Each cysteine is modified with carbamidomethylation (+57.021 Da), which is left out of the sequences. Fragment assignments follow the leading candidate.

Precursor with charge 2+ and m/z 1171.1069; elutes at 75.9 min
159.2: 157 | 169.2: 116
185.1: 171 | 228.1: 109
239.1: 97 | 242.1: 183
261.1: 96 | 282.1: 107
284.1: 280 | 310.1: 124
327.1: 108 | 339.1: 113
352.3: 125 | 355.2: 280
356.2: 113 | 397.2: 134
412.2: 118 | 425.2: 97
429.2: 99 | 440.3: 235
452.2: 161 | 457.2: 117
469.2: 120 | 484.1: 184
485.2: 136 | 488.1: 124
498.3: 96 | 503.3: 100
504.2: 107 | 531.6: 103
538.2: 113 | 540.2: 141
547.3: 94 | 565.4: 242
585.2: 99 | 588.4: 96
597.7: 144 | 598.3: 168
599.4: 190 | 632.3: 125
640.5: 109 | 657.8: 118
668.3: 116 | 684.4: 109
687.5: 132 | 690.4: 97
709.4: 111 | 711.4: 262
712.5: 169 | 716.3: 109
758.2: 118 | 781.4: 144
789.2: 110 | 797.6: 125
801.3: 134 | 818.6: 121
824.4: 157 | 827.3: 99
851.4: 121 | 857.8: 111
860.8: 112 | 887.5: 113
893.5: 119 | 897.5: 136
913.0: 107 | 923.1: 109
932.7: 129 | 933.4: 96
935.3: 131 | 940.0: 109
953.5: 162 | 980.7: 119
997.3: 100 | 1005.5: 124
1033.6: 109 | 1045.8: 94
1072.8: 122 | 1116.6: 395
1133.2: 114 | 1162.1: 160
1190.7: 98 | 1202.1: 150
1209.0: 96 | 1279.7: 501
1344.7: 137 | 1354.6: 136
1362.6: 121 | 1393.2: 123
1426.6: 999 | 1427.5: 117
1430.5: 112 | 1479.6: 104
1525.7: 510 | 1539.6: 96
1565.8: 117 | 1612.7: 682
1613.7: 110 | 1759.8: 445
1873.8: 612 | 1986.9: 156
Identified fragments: 185.1 y1 +R[Label:13C(6)15N(4)], 397.2 y3 +PD, 484.1 y4 +S, 598.3 y5 +N, 824.4 y7 +IL, 953.5 y8 +E, 1116.6 y9 +Y, 1279.7 y10 +Y, 640.5 y10++, 1426.6 y11 +F, 1525.7 y12 +V, 1612.7 y13 +S, 1759.8 y14 +F, 1873.8 y15 +N, 1986.9 y16 +L, 284.1 b3 +LGL, 355.2 b4 +A, 282.1 y2-H2O, 565.4 b6-NH3, 897.5 b9-H2O, 440.3 a5, 887.5 a9, 711.4 y6 or b7-H2O, 1162.1 precursor-H2O++, 1427.5 y11 iso1, 1613.7 y13 iso1
Candidate peptides:
* LGLALNFSVFYYEILNSPDR[Label:13C(6)15N(4)] 0.99
PTMs: a heavy SILAC label on R20; Elemental formula: C104[13C]6H163N21[15N]4O31; Calculated monoisotopic mass: 2340.2030 Da; Precursor mass error: -1.6 ppm; Intensity explained: 46%; Cleavages seen: 15 of 19; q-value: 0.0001; Protein's organism: Homo sapiens; Order not fixed by the main ion series: L1-L3, P18-D19

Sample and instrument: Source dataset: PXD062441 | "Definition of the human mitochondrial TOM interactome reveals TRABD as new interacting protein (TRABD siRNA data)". The sample originates from Homo sapiens. Sample details: strain: HEK293 Flp-In T-REx; material: whole cell lysate; medium: SILAC DMEM high glucose with 10% dialyzed FBS; time: 72 h after siRNA transfection; silac mix: TRABD siRNA versus non-targeting siRNA. Peptides were generated by digestion with trypsin. The spectra come from Orbitrap Ascend, and fragmentation was by HCD. Fragment tolerance: 0.5 m/z.